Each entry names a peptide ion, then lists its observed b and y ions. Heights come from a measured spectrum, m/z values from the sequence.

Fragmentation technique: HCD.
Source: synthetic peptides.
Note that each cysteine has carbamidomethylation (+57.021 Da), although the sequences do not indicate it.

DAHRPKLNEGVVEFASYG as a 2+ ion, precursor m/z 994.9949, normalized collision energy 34
187.071 100 b2
239.103 290 y2
324.130 250 b3
326.135 130 y3
480.231 999 b4
531.278 100 b9++
559.789 480 b10++
609.323 919 b11++
658.857 430 b12++
705.379 110 b6
723.378 519 b13++
796.913 230 b14++
818.463 170 b7
832.431 250 b15++
932.506 100 b8
1061.549 130 b9
1118.570 130 b10
1217.639 250 b11
1445.750 110 b13

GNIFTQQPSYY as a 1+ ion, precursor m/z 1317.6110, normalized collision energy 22
285.156 40 b3
432.224 50 b4
529.229 230 y4
533.272 90 b5
657.288 310 y5
661.330 160 b6
785.346 110 y6
789.389 999 b7
886.394 120 y7
973.474 50 b9
1033.463 80 y8
1136.537 310 b10
1146.547 20 y9

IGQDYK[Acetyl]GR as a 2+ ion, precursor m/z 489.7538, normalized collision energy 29
171.113 110 b2
175.119 30 y1
232.140 220 y2
283.158 50 y4++
299.171 70 b3
402.246 160 y3
404.701 80 y6++
414.198 40 b4
433.212 20 y7++
565.309 300 y4
680.336 559 y5
808.395 190 y6
865.416 999 y7

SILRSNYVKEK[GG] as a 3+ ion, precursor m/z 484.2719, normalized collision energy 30
201.123 200 b2
261.156 90 y1
390.198 40 y2
467.261 10 b8++
470.309 10 b4
518.293 150 y3
557.341 10 b5
595.830 90 b10++
617.362 120 y4
625.846 999 y9++
671.383 180 b6
682.388 60 y10++
780.425 30 y5
834.447 130 b7
933.515 80 b8
1061.610 40 b9
1190.653 10 b10

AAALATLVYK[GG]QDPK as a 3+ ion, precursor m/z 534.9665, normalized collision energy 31
143.081 669 b2
147.113 70 y1
214.119 360 b3
244.166 999 y2
327.203 100 b4
359.193 70 y3
398.240 20 b5
446.730 70 y6++
487.251 180 y4
496.264 80 y7++
499.287 40 b6
552.806 60 y8++
603.330 90 y9++
612.372 20 b7
638.848 110 y10++
695.390 40 y11++
729.389 230 y5
730.909 50 y12++
892.452 679 y6
991.521 420 y7
1104.605 130 y8
1205.652 90 y9
1276.690 50 y10

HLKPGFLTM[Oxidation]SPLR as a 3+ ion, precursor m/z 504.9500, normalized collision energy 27
175.119 180 y1
251.150 350 b2
310.165 90 y5++
340.698 350 b6++
360.689 270 y6++
379.245 60 b3
385.256 270 y3
397.240 579 b7++
417.231 120 y7++
447.763 220 b8++
472.288 649 y4
490.765 30 y8++
521.281 90 b9++
533.319 30 b5
564.797 80 b10++
567.802 300 y10++
613.324 30 b11++
619.323 689 y5
631.850 330 y11++
669.866 80 b12++
680.388 220 b6
688.392 240 y12++
720.371 999 y6
793.472 170 b7
833.455 180 y7
894.520 30 b8
1134.598 80 y10